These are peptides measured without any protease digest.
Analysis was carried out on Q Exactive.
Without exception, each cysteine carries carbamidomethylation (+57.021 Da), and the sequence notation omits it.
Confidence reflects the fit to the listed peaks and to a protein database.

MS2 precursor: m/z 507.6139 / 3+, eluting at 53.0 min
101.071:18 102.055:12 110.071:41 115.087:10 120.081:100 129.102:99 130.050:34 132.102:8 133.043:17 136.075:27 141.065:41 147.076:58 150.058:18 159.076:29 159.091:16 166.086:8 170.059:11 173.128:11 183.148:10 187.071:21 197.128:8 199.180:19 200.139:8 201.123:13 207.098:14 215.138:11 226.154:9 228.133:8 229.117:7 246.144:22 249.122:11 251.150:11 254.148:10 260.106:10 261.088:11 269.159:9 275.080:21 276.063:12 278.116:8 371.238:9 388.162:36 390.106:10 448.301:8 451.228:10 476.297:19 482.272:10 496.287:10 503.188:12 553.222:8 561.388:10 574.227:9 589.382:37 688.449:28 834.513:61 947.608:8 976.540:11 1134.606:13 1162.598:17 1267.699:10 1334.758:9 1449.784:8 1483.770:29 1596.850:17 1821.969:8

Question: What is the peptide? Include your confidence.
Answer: ADCNLLPKLHIVQ
Certainty: 99%

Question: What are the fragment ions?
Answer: 147.08 is y1, 246.14 is y2, 496.29 is y4, 834.51 is y7, 947.61 is y8, 1334.76 is y11, 1449.78 is y12, 187.07 is b2, 574.23 is b5, 1162.60 is b10, 130.05 is y1-NH3, 228.13 is y2-H2O, 229.12 is y2-NH3, 159.08 is a2, 1134.61 is a10, 388.16 is internal-CNL, 390.11 is internal-DCN, 476.30 is internal-PKLH, 503.19 is internal-DCNL, 589.38 is internal-PKLHI, 688.45 is internal-PKLHIV, 101.07 is Q immonium, 110.07 is H immonium, 133.04 is C(cam) immonium

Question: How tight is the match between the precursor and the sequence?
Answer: The deviation from the calculated m/z of 507.6133 is +1.2 ppm.

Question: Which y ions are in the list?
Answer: y1, y2, y4, y7, y8, y11 and y12.